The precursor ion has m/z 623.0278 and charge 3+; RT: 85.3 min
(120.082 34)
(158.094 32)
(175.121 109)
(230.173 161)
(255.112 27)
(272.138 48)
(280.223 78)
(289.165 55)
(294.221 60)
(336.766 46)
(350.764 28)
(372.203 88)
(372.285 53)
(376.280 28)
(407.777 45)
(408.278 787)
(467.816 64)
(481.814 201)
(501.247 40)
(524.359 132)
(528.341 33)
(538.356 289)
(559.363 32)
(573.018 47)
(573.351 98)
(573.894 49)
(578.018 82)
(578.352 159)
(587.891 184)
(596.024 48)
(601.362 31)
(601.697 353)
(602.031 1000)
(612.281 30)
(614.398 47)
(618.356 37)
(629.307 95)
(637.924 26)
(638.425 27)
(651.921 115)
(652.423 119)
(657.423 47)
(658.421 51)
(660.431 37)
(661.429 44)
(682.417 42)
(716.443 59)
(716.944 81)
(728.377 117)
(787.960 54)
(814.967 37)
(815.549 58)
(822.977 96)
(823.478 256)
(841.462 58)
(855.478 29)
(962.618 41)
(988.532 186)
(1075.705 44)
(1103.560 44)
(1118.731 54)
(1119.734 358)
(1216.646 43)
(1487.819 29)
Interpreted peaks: y1+ = 175.121, y2+ = 289.165, b1++ = 294.221, b2++ = 350.764, b3+ = 815.549, b3++ = 408.278, b4+ = 962.618, b4++ = 481.814, b5+ = 1075.705, b5++ = 538.356, b6++ = 587.891, b7++ = 651.921, b8++ = 716.443, y1-NH3+ = 158.094, y2-NH3+ = 272.138, y3-CH4SO+ = 372.203, y4-CH4SO+ = 501.247, y5-CH4SO+ = 629.307, y6-CH4SO+ = 728.377, y7-CH4SO+ = 841.462, y8-CH4SO+ = 988.532, y9-CH4SO+ = 1103.560, y10-CH4SO+ = 1216.646, precursor-CH4SO+++ = 601.697, imm F = 120.082, intact tag = 230.173, b7++ isotope = 652.423, b8++ isotope = 716.944
Best match: [TMT6plex]-K[TMT6plex]LDFLVQEM[Oxidation]NR (99%)
Molecular formula: C77[13C]8H141N19[15N]2O23S | Error: +9.5 ppm | Intensity explained: 51% | Protein match: YicC family protein (Dhaf_3896, B8FSC4) | Position in protein: 243-253 | Taxon: Desulfitobacterium hafniense | Observed mass: 1866.062 Da | Order not shown by the fragments: none

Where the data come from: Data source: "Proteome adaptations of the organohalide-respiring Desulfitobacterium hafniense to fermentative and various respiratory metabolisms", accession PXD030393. Organism of origin: Desulfitobacterium hafniense DCB-2. The sample: strain: DCB-2; material: cells; extract: OFF-Gel peptide fraction; fraction: 07. Proteins were subjected to digestion with trypsin. Acquisition: HCD on Orbitrap Fusion Lumos.